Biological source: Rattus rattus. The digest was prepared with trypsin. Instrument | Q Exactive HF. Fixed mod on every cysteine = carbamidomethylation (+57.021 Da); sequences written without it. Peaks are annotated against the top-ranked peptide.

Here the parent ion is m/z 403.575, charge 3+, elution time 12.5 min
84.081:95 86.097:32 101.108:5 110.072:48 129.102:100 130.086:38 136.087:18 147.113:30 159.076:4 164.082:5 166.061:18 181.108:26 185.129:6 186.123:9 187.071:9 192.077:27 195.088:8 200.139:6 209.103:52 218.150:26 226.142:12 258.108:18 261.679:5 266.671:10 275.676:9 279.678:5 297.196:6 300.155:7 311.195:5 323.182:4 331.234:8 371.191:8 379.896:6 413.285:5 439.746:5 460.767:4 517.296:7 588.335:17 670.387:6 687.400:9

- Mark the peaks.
  147.113 = y1 +K, 218.150 = y2 +A, 331.234 = y3 +L, 517.296 = y5 +DA, 588.335 = y6 +A, 687.400 = y7 +V, 379.896 = y11+++, 209.103 = b2 +AH, 311.195 = b6++, 439.746 = b9++ +ADA, 129.102 = y1-H2O, 130.086 = y1-NH3, 200.139 = y2-H2O, 181.108 = a2, 159.076 = internal AD-CO, 185.129 = internal AL, 186.123 = internal GK, 187.071 = internal AD, 195.088 = internal HG, 258.108 = internal ADA, 300.155 = internal DAL, 323.182 = internal HGK, 371.191 = internal ADAL, 413.285 = internal GKKV, 84.081 = Imm-K-NH3, 86.097 = Imm-L/I, 101.108 = Imm-K, 110.072 = Imm-H

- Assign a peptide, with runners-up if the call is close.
  AHGKKVADALAK
Assignment confidence: confident, 99%